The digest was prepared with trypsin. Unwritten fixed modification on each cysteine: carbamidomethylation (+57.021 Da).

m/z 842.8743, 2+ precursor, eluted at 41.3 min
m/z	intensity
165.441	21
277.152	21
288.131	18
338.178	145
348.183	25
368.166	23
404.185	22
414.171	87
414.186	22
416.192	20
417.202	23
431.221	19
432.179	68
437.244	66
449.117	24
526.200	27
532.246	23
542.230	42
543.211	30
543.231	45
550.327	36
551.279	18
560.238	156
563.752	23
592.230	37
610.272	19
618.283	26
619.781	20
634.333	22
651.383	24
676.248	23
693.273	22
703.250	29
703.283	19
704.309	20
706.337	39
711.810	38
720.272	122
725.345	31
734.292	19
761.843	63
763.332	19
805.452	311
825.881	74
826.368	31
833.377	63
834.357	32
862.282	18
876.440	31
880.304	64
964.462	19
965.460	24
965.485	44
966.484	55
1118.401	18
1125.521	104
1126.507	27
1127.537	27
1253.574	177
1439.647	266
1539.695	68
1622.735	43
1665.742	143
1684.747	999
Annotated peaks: no ion series assigned
Peptide: no peptide assigned
Precursor neutral mass: 1683.734 Da